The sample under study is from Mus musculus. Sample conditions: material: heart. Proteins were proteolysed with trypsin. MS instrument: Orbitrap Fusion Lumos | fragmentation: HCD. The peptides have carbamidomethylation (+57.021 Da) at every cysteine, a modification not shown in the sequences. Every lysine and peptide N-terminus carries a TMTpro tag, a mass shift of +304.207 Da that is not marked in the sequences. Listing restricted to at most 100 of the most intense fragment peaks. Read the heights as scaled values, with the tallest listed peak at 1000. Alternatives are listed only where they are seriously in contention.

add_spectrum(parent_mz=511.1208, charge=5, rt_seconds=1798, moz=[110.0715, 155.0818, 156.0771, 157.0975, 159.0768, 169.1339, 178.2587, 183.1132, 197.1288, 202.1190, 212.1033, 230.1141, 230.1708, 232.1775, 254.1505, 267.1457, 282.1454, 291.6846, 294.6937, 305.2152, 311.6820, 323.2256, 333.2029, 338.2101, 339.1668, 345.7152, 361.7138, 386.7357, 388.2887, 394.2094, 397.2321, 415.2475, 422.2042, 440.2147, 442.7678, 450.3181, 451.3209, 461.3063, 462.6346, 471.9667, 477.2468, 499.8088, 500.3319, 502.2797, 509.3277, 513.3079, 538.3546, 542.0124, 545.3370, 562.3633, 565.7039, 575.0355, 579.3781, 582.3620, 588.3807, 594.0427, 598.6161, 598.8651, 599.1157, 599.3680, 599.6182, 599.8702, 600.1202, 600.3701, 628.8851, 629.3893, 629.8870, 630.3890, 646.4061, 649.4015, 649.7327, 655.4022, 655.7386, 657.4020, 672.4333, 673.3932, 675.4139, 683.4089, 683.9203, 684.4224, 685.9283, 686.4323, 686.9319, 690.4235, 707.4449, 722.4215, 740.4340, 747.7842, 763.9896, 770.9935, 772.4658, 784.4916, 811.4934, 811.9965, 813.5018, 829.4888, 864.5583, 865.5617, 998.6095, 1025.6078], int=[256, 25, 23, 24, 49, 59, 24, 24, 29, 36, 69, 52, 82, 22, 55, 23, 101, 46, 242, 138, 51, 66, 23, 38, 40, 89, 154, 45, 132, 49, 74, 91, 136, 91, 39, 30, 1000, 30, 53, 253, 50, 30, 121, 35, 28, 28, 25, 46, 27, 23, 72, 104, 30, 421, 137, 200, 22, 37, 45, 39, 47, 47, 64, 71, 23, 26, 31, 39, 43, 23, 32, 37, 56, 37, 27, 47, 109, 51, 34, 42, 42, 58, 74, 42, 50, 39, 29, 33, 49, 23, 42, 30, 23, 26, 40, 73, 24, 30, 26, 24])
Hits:
1. RTQPPPKLPVGPSHK (confidence 99%)
Molecular formula: C98[13C]21H198N26[15N]6O28
Mass error: +3.8 ppm
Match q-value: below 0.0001
From protein: NADH dehydrogenase [ubiquinone] 1 alpha subcomplex subunit 7 (Ndufa7, Q9Z1P6)
Location: 34-48
Precursor neutral mass: 2550.568 Da
Stretches of unproven order: R1-T2, P6-K7
Fragment annotation: [(451.3209, "y1"), (588.3807, "y2"), (294.6937, "y2++"), (675.4139, "y3"), (338.2101, "y3++"), (772.4658, "y4"), (386.7357, "y4++"), (829.4888, "y5"), (415.2475, "y5++"), (1025.6078, "y7"), (513.3079, "y7++"), (562.3633, "b2"), (690.4235, "b3"), (345.7152, "b3++"), (442.7678, "b5++"), (707.4449, "b7++"), (471.9667, "b7+++"), (763.9896, "b8++"), (542.0124, "b9+++"), (575.0355, "b10+++"), (594.0427, "b11+++"), (655.4022, "b13+++"), (657.4020, "y3-H2O"), (545.3370, "b2-NH3"), (673.3932, "b3-NH3"), (155.0818, "internal-GP"), (157.0975, "internal-VG"), (169.1339, "internal-PV-CO"), (197.1288, "internal-PV"), (202.1190, "internal-TQ-CO"), (212.1033, "internal-TQ-H2O"), (230.1141, "internal-TQ"), (254.1505, "internal-PVG"), (110.0715, "immonium H"), (305.2152, "whole tag"), (655.7386, "b13+++ iso1")]